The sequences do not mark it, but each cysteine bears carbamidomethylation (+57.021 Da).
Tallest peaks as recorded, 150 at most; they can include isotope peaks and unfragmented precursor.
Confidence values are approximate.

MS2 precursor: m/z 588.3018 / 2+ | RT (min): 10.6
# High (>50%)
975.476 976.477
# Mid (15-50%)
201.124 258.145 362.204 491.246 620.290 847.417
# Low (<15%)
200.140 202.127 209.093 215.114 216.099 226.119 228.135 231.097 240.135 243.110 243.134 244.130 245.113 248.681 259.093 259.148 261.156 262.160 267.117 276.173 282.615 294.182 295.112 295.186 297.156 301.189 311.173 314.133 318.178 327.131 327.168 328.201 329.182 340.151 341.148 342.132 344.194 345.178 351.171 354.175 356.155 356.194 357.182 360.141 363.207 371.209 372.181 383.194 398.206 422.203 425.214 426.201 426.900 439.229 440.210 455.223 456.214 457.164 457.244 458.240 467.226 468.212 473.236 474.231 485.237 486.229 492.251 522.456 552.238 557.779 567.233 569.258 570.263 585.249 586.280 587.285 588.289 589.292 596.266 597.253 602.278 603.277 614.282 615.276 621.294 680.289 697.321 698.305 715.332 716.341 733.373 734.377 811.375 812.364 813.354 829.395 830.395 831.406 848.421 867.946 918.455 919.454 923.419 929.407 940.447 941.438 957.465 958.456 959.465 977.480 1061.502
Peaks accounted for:
* 261.156 = y2
* 362.204 = y3
* 491.246 = y4
* 620.290 = y5
* 733.373 = y6
* 847.417 = y7
* 918.455 = y8
* 975.476 = y9
* 201.124 = b2
* 258.145 = b3
* 329.182 = b4
* 244.130 = y2-17
* 344.194 = y3-18
* 345.178 = y3-17
* 473.236 = y4-18
* 602.278 = y5-18
* 830.395 = y7-17
* 957.465 = y9-18
* 958.456 = y9-17
* 240.135 = b3-18
* 311.173 = b4-18
* 425.214 = b5-18
* 426.201 = b5-17
* 301.189 = a4
* 200.140 = internal NL-28
* 216.099 = internal TN
* 228.135 = internal NL
* 231.097 = internal ET
* 243.110 = internal GAN
* 243.134 = internal LE
* 259.093 = internal EE
* 342.132 = internal EET-18
* 356.194 = internal GANL
* 360.141 = internal EET
* 202.127 = b2 isotope
* 259.148 = b3 isotope
* 262.160 = y2 isotope
* 363.207 = y3 isotope
* 492.251 = y4 isotope
* 603.277 = y5-18 isotope
* 621.294 = y5 isotope
* 734.377 = y6 isotope
* 848.421 = y7 isotope
* 919.454 = y8 isotope
* 959.465 = y9-17 isotope
* 976.477 = y9 isotope
* 977.480 = y9 2nd isotope
Candidate sequences:
1. TVGANLEETNK [confident, 99%]
Backbone bonds with an ion: 8 of 10
Residues whose order the peaks leave open: T1-V2, N10-K11

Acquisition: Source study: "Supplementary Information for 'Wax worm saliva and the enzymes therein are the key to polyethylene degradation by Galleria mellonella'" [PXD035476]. This sample is of Galleria mellonella origin. The sample: material: saliva; time: larva; medium: beeswax. The sample was digested using trypsin. Instrument for these spectra: Q Exactive HF.